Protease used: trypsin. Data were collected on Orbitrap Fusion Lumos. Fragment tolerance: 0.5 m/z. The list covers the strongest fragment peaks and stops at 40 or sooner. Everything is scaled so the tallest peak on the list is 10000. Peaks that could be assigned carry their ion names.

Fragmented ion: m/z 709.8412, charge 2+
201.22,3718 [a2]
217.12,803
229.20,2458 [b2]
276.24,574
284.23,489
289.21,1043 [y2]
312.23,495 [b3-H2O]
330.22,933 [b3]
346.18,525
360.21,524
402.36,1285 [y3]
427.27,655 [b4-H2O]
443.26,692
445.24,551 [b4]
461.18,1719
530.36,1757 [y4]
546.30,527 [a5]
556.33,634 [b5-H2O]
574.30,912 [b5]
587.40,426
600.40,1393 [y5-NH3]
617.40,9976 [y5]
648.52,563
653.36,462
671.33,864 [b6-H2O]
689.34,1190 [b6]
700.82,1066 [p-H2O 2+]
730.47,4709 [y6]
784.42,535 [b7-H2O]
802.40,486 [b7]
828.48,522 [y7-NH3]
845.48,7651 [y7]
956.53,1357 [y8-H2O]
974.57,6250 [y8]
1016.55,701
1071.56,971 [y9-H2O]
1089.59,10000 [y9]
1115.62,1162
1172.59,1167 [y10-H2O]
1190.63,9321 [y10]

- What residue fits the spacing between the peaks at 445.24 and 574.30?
  Gap 129.06: glutamate (E), residue mass 129.04.

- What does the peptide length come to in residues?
  12 residues long.

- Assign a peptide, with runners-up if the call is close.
  DLTDEDISQLNR [very strong, 99%]